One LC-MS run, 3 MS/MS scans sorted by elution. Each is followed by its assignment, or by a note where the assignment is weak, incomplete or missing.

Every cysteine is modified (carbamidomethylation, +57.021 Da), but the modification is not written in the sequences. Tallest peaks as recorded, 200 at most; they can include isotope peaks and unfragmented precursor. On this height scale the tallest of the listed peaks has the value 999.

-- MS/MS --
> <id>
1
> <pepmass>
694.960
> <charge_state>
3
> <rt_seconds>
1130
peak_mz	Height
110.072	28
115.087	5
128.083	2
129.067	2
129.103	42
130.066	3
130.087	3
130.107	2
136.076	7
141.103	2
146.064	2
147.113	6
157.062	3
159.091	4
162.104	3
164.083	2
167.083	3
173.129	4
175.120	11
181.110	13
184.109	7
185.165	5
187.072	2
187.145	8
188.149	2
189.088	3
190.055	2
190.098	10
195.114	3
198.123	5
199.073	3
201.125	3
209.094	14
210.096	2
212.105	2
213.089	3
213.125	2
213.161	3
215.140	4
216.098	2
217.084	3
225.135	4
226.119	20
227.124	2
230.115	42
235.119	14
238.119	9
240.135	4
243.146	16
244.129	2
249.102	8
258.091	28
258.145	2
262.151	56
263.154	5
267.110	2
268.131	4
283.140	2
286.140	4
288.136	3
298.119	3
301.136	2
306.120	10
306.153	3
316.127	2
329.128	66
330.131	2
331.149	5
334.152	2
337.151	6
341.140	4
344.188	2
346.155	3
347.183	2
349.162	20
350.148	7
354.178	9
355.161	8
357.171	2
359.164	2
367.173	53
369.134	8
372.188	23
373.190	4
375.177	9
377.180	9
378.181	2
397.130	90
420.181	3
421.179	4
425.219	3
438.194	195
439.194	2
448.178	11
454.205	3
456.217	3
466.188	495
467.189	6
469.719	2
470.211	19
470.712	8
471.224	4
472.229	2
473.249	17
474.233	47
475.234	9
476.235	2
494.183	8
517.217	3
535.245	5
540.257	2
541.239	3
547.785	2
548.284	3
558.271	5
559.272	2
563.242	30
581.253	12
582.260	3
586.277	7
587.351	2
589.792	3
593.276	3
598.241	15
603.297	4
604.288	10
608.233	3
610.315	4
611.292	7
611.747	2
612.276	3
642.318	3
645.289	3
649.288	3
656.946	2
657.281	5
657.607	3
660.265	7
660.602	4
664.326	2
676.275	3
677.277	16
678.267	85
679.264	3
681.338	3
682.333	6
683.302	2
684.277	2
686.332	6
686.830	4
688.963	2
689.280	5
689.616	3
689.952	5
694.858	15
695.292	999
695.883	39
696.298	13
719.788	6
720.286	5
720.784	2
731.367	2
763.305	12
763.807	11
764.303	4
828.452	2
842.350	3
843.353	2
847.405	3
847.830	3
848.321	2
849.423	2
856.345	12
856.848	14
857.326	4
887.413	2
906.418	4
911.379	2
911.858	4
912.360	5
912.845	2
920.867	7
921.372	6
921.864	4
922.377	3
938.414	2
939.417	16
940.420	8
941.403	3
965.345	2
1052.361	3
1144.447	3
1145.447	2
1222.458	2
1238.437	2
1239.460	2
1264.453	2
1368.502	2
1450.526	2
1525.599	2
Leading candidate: none found

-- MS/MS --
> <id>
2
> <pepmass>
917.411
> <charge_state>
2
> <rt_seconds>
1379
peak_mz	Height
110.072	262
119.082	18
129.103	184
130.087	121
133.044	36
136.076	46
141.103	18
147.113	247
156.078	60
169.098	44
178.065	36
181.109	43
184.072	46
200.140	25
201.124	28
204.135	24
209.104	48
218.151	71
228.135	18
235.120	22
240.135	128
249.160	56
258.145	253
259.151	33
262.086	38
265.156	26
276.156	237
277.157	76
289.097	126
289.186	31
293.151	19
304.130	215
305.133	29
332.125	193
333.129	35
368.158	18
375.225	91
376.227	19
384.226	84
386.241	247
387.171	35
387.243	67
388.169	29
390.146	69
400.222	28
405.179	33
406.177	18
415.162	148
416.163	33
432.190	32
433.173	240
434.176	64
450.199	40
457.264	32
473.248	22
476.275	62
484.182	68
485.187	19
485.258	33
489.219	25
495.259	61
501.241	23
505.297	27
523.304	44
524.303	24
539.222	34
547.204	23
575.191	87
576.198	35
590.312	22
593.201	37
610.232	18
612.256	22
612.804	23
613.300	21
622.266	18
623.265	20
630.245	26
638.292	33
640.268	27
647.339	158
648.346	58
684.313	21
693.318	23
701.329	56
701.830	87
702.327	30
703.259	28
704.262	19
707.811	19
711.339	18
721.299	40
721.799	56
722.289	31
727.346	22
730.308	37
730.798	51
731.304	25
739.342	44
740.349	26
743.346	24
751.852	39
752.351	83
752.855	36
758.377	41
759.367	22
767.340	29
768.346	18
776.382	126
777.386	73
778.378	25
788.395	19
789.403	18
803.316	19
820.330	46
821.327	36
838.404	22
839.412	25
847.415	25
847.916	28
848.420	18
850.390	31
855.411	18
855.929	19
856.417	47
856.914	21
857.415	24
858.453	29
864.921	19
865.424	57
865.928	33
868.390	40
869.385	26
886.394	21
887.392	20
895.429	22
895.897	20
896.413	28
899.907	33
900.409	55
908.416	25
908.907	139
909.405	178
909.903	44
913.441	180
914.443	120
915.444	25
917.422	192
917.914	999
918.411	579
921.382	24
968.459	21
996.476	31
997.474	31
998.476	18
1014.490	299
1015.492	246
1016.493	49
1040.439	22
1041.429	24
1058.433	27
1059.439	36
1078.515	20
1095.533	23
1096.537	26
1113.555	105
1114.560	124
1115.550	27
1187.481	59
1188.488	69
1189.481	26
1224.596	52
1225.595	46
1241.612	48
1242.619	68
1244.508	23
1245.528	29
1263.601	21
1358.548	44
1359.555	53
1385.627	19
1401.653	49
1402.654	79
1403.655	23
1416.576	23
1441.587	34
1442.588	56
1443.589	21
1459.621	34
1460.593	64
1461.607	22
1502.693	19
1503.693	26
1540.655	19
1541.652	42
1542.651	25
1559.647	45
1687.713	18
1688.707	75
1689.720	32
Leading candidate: N(-nh3)SFTCQVTHEGNTVEK - 0.55
Ions assigned: 110.072 -> immonium H | 129.103 -> y1-H2O | 130.087 -> y1-NH3 | 133.044 -> immonium C(cam) | 147.113 -> y1 | 200.140 -> QV-CO internal | 201.124 -> VT internal | 228.135 -> QV internal | 258.145 -> y2-H2O | 259.151 -> y2-H2O isotope | 262.086 -> TC internal | 276.156 -> y2 | 277.157 -> y2 isotope | 289.097 -> CQ internal | 304.130 -> a3 | 305.133 -> a3 isotope | 332.125 -> b3 | 333.129 -> b3 isotope | 368.158 -> THE internal | 375.225 -> y3 | 376.227 -> y3 isotope | 388.169 -> CQV internal | 390.146 -> TCQ internal | 405.179 -> a4 | 415.162 -> b4-H2O | 416.163 -> b4-H2O isotope | 433.173 -> b4 | 434.176 -> b4 isotope | 476.275 -> y4 | 575.191 -> b5-H2O | 576.198 -> b5-H2O isotope | 590.312 -> y5 | 593.201 -> b5 | 612.804 -> y11-NH3++ | 613.300 -> y11-NH3++ isotope | 647.339 -> y6 | 648.346 -> y6 isotope | 701.329 -> y12++ | 701.830 -> y12++ isotope | 702.327 -> y12++ 2nd isotope | 703.259 -> b6-H2O | 704.262 -> b6-H2O isotope | 721.299 -> b13-H2O++ | 721.799 -> b13-H2O++ isotope | 730.308 -> b13++ | 743.346 -> y13-NH3++ | 751.852 -> y13++ | 758.377 -> y7-H2O | 776.382 -> y7 | 777.386 -> y7 isotope | 820.330 -> b7 | 821.327 -> b7 isotope | 895.429 -> y8-H2O | 896.413 -> y8-NH3 | 908.416 -> parent-H2O++ | 908.907 -> parent-NH3++ | 909.405 -> parent-NH3++ isotope | 909.903 -> parent-NH3++ 2nd isotope | 913.441 -> y8 | 914.443 -> y8 isotope | 915.444 -> y8 2nd isotope | 921.382 -> b8 | 996.476 -> y9-H2O | 997.474 -> y9-H2O isotope | 998.476 -> y9-H2O 2nd isotope | 1014.490 -> y9 | 1015.492 -> y9 isotope | 1016.493 -> y9 2nd isotope | 1040.439 -> b9-H2O | 1058.433 -> b9 | 1096.537 -> y10-NH3 | 1113.555 -> y10 | 1114.560 -> y10 isotope | 1187.481 -> b10 | 1188.488 -> b10 isotope | 1189.481 -> b10 2nd isotope | 1224.596 -> y11-NH3 | 1225.595 -> y11-NH3 isotope | 1241.612 -> y11 | 1242.619 -> y11 isotope | 1244.508 -> b11 | 1358.548 -> b12 | 1359.555 -> b12 isotope | 1401.653 -> y12 | 1402.654 -> y12 isotope | 1403.655 -> y12 2nd isotope | 1441.587 -> b13-H2O | 1442.588 -> b13-H2O isotope | 1443.589 -> b13-H2O 2nd isotope | 1502.693 -> y13 | 1503.693 -> y13 isotope | 1540.655 -> b14-H2O | 1541.652 -> b14-NH3 | 1542.651 -> b14-NH3 isotope | 1687.713 -> b15

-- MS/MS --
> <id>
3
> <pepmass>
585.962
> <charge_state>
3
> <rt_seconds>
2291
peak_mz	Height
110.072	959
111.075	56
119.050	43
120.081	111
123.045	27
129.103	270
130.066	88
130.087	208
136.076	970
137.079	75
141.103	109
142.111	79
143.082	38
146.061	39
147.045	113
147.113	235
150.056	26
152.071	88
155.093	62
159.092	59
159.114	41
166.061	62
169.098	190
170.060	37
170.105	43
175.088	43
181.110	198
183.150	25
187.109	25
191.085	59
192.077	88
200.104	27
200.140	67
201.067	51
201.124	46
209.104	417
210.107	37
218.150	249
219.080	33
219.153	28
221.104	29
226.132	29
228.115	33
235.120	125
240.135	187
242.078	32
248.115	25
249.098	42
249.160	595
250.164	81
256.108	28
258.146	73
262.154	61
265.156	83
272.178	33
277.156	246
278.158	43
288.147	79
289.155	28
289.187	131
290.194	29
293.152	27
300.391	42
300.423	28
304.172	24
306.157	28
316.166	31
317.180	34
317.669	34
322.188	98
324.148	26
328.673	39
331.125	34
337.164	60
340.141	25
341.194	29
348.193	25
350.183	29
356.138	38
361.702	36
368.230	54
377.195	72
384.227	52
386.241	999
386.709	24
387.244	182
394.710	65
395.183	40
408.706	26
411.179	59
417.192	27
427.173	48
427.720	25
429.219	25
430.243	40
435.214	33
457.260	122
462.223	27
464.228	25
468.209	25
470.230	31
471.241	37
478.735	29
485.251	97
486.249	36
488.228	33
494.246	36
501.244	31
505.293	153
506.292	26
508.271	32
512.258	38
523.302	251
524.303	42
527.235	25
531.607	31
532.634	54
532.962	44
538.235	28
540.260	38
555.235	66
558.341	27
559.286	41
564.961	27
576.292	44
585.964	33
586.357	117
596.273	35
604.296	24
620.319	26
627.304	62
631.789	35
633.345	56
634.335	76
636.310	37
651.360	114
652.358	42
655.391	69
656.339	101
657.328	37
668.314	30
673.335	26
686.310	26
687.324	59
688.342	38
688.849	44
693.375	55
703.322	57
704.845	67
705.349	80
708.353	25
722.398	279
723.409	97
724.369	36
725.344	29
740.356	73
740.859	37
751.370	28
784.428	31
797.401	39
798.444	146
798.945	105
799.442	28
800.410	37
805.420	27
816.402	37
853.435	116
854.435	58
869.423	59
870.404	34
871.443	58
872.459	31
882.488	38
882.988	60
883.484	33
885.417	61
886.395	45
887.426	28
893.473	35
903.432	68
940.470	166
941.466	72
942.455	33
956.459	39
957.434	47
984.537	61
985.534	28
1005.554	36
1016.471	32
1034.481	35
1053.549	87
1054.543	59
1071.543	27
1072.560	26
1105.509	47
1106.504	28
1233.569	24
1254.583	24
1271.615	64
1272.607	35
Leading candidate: YLAH(ox)W(ox)LSMAQHPAAK - 0.65; or YLAHW(ox)LSM(ox)AQHPAAK - 0.20
Ions assigned (first sequence): 110.072 -> immonium H | 111.075 -> immonium H isotope | 129.103 -> y1-H2O | 130.087 -> y1-NH3 | 136.076 -> immonium Y | 137.079 -> immonium Y isotope | 141.103 -> PA-CO internal | 143.082 -> AA internal | 147.113 -> y1 | 159.092 -> immonium W | 169.098 -> PA internal | 191.085 -> SM-CO internal | 200.104 -> AQ internal | 200.140 -> y2-H2O | 201.124 -> y2-NH3 | 218.150 -> y2 | 219.080 -> SM internal | 219.153 -> y2 isotope | 235.120 -> HP internal | 240.135 -> PAA internal | 249.160 -> a2 | 250.164 -> a2 isotope | 262.154 -> y5++ | 277.156 -> b2 | 278.158 -> b2 isotope | 289.187 -> y3 | 306.157 -> HPA internal | 316.166 -> W(ox)L internal | 317.669 -> y6-NH3++ | 337.164 -> AQH internal | 348.193 -> b3 | 356.138 -> H(ox)W(ox) internal | 361.702 -> y7++ | 368.230 -> y4-H2O | 377.195 -> HPAA internal | 386.241 -> y4 | 387.244 -> y4 isotope | 408.706 -> b6++ | 427.173 -> AH(ox)W(ox) internal | 462.223 -> y9-NH3++ | 470.230 -> y12+++ | 501.244 -> b4 | 523.302 -> y5 | 524.303 -> y5 isotope | 531.607 -> y14+++ | 540.260 -> LAH(ox)W(ox) internal | 585.964 -> parent+++ | 634.335 -> y6-NH3 | 651.360 -> y6 | 652.358 -> y6 isotope | 703.322 -> b5 | 704.845 -> y12++ | 705.349 -> y12++ isotope | 722.398 -> y7 | 725.344 -> b12-H2O++ | 740.356 -> y13++ | 740.859 -> y13++ isotope | 816.402 -> b6 | 853.435 -> y8 | 854.435 -> y8 isotope | 885.417 -> b7-H2O | 903.432 -> b7 | 940.470 -> y9 | 941.466 -> y9 isotope | 1016.471 -> b8-H2O | 1034.481 -> b8 | 1053.549 -> y10 | 1105.509 -> b9 | 1106.504 -> b9 isotope | 1233.569 -> b10

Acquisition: organism=Homo sapiens. The digesting enzyme was trypsin. Setup: Q Exactive, HCD.